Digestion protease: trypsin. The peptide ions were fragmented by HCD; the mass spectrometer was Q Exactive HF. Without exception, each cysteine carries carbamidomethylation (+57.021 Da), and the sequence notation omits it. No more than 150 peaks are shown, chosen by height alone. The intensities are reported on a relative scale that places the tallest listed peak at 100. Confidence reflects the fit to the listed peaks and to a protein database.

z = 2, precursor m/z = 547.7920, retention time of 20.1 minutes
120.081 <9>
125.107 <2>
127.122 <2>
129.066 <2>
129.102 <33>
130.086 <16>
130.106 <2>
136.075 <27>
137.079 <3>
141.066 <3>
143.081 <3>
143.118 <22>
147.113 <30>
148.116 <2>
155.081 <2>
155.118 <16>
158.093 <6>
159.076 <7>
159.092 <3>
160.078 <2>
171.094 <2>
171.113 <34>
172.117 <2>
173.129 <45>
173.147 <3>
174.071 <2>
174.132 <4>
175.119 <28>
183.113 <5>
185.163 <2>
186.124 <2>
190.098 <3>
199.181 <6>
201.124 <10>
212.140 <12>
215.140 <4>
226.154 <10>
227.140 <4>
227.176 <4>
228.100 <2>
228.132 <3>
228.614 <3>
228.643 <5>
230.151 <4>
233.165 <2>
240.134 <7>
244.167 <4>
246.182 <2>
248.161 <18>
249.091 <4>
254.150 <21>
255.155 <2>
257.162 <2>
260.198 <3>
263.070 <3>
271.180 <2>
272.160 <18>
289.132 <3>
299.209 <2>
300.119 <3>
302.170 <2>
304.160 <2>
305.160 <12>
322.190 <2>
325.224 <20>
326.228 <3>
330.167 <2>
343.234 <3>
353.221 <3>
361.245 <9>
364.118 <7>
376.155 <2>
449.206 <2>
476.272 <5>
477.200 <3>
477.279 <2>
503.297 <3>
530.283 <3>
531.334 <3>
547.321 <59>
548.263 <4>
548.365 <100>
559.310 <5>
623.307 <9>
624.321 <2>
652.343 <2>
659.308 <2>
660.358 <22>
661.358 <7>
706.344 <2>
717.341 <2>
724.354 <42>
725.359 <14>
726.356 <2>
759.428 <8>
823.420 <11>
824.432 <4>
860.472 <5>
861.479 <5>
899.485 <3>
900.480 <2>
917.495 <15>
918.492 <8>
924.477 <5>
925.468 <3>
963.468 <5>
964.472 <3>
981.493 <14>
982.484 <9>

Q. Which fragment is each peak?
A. [(147.113, "y1"), (248.161, "y2"), (361.245, "y3"), (476.272, "y4"), (623.307, "y5"), (724.354, "y6"), (823.420, "y7"), (924.477, "y8"), (981.493, "y9"), (171.113, "b2"), (272.160, "b3"), (129.102, "y1-H2O"), (130.086, "y1-NH3"), (230.151, "y2-H2O"), (343.234, "y3-H2O"), (559.310, "y5-CH4SO"), (660.358, "y6-CH4SO"), (706.344, "y6-H2O"), (759.428, "y7-CH4SO"), (860.472, "y8-CH4SO"), (917.495, "y9-CH4SO"), (254.150, "b3-H2O"), (353.221, "b4-H2O"), (143.118, "a2"), (244.167, "a3"), (302.170, "int. TVT"), (330.167, "int. DLT"), (364.118, "int. TM(ox)D"), (376.155, "int. M(ox)DL"), (449.206, "int. TVTM(ox)"), (477.200, "int. TM(ox)DL"), (130.106, "y1-H2O M+1"), (148.116, "y1 M+1"), (172.117, "b2 M+1"), (255.155, "b3-H2O M+1"), (477.279, "y4 M+1"), (661.358, "y6-CH4SO M+1"), (725.359, "y6 M+1"), (726.356, "y6 M+2"), (861.479, "y8-CH4SO M+1"), (918.492, "y9-CH4SO M+1")]

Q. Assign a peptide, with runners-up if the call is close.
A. LGTVTM(ox)DLTK - 0.99